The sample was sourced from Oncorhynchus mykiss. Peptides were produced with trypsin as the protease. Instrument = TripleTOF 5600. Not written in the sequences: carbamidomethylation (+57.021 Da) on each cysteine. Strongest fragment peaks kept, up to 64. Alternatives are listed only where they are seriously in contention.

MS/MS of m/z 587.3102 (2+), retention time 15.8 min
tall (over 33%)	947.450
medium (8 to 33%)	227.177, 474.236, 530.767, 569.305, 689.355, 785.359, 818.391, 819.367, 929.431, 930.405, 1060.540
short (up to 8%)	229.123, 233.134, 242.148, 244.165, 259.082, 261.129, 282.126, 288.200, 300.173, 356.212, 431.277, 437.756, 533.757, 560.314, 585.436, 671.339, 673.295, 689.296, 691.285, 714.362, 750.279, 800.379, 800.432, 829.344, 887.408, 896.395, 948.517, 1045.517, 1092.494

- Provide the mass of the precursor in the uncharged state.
  The value is 1172.606 Da, the product of (m/z − 1.00728) and 2.

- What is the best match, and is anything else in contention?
  IIEEEERQK
Estimated confidence: 0.99

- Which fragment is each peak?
  227.177 → b2
356.212 → b3
431.277 → y3
530.767 → y8 2+
560.314 → y4
671.339 → y5-H2O
689.355 → y5
800.379 → y6-H2O
818.391 → y6
929.431 → y7-H2O
930.405 → y7-NH3
947.450 → y7
1060.540 → y8

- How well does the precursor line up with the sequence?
  Expected m/z 587.3091; deviation +1.8 ppm.

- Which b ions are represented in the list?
  b2 and b3.

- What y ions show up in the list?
  y3, y4, y5, y6, y7 and y8.